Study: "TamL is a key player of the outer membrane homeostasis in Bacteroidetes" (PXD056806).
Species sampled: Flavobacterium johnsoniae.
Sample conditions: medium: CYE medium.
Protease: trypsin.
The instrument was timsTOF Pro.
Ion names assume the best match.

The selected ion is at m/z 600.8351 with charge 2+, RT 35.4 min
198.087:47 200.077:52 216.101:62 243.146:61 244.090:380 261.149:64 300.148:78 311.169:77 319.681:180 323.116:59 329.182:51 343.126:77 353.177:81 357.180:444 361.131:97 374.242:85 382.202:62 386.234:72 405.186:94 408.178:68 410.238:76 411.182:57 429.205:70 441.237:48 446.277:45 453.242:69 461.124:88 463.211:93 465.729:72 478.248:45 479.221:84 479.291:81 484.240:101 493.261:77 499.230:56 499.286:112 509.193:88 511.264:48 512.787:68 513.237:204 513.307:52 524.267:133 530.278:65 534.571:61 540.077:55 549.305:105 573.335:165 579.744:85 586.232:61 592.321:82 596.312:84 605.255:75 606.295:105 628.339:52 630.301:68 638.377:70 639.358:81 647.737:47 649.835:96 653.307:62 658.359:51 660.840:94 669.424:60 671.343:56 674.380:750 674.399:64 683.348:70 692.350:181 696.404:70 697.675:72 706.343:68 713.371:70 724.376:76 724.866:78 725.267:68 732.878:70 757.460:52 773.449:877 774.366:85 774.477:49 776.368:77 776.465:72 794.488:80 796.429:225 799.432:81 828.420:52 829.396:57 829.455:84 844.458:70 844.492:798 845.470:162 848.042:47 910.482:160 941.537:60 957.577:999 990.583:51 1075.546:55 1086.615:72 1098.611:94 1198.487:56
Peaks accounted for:
* 216.101 = a2
* 243.146 = y2-H2O
* 244.090 = b2
* 329.182 = a3
* 357.180 = b3
* 374.242 = y3
* 411.182 = b4-NH3
* 479.291 = y9++
* 573.335 = y5
* 592.321 = precursor-NH3++
* 628.339 = b6
* 674.380 = y6
* 773.449 = y7
* 844.492 = y8
* 957.577 = y9
* 1086.615 = y10
Leading candidate: NEIAVTQAINK
How sure: 99%
Modified residues: none
Explained intensity: 43%
Backbone bonds with an ion: 7 of 10
Protein's organism: Flavobacterium johnsoniae
Neutral mass: 1199.656 Da
Stretches of unproven order: Q7-A8, I9-K11